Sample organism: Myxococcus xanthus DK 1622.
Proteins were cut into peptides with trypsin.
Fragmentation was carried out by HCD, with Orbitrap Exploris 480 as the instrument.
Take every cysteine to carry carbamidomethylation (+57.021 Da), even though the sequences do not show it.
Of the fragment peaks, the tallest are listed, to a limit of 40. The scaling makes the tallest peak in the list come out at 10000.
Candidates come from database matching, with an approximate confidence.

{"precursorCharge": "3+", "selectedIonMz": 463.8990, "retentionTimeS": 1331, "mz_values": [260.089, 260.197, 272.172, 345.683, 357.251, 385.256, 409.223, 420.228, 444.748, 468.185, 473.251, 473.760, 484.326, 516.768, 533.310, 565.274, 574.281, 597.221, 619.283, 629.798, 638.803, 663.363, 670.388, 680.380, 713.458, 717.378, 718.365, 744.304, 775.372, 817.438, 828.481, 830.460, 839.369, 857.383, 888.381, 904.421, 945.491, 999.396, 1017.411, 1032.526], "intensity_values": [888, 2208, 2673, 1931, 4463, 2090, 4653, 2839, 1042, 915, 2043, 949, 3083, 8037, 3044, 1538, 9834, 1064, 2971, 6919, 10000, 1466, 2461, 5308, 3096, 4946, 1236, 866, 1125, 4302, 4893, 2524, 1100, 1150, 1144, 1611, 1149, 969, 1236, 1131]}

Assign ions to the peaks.
260.09 (int. DSG), 260.20 (y2), 409.22 (y6++), 420.23 (y3), 473.25 (y8++), 516.77 (y9++), 533.31 (y4), 565.27 (y10-H2O++), 574.28 (y10++), 629.80 (y11-H2O++), 638.80 (y11++), 663.36 (y5-NH3), 680.38 (y5), 817.44 (y6), 839.37 (b8-H2O), 857.38 (b8), 945.49 (y8), 1032.53 (y9)

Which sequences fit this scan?
IEDSGAHFLCIK (confidence 99%)